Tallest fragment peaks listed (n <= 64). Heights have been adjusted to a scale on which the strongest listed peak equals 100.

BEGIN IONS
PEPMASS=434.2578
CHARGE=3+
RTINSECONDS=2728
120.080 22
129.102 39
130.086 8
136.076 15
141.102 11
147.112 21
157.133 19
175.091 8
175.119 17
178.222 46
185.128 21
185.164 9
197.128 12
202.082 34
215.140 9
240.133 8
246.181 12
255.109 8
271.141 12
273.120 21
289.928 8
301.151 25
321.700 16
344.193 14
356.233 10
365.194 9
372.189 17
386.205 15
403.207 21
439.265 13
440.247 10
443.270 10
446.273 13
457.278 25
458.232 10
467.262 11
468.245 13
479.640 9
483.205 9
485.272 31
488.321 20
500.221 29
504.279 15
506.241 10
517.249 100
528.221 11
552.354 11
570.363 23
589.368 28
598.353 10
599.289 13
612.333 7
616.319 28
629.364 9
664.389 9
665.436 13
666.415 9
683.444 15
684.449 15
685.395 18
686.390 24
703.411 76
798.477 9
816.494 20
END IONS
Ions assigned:
703.41: y5
129.10: y1-H2O
485.27: b5
589.37: y4
301.15: internal-SNV
457.28: a5
686.39: y5-NH3
570.36: a6
147.11: y1
185.13: b2
273.12: internal-ASN
488.32: y3
816.49: y6
157.13: a2
685.40: y5-H2O
372.19: internal-ASNV
386.21: b4
468.25: b5-NH3
246.18: y2
467.26: b5-H2O
598.35: b6
798.48: y6-H2O
130.09: y1-NH3
255.11: internal-ASN-H2O
Call: IASNVLNTK[GG]VK, probability 0.99
PTMs: a diglycine remnant of ubiquitin on K9
Theoretical neutral mass: 1299.7510 Da
Mass error: +0.4 ppm
Explained intensity: 44%
Cleavages seen: 8 of 10

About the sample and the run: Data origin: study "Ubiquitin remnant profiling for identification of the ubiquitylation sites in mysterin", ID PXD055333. Organism of origin: Homo sapiens. Experimental condition: strain: HEK293T; material: cells; genotype: mysterin wild type overexpression; extract: K-ε-GG ubiquitin remnant peptide enrichment. Protein cleavage by trypsin. Instrument: Orbitrap Fusion Lumos (fragmentation by HCD).